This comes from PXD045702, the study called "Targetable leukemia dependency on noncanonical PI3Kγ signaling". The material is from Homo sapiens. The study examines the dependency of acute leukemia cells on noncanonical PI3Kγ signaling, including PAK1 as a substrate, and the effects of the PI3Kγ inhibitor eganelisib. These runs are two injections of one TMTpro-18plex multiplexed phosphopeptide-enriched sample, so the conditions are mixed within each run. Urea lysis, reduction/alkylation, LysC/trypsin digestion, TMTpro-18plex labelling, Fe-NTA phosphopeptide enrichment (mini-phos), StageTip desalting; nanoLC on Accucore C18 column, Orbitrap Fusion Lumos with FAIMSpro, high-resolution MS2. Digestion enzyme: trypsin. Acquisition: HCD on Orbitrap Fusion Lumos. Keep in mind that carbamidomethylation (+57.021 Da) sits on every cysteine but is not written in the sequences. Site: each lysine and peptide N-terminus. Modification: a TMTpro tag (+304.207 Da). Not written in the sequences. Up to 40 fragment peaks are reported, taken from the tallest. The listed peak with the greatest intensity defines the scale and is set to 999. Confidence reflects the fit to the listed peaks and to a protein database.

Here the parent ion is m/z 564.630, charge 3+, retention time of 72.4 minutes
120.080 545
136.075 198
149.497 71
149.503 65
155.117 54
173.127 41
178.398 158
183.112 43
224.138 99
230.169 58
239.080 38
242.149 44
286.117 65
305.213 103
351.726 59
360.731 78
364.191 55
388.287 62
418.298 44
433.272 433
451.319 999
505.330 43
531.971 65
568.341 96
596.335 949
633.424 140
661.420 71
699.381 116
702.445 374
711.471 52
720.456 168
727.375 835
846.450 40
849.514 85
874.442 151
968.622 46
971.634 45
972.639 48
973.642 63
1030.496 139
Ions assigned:
120.080  imm F
136.075  imm Y
305.213  cleaved tag
360.731  y4-H3PO4(2+)
433.272  b1
451.319  y1
531.971  p-H3PO4(3+)
568.341  a2
596.335  b2
633.424  y3-H3PO4
699.381  a3
720.456  y4-H3PO4
727.375  b3
846.450  a4
874.442  b4
1030.496  b6-H3PO4
Candidate: QYMFSS(ph)LK
Confidence: strong
Competing matches: QYMFS(ph)SLK (very weak)
Modifications: phosphorylation on S6
Molecular formula: C62[13C]14H121N12[15N]4O22PS
Monoisotopic mass: 1690.8651 Da
Matched intensity: 74%
Cleavages seen: 5 of 7
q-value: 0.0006
Protein's organism: Homo sapiens
Observed mass: 1690.868 Da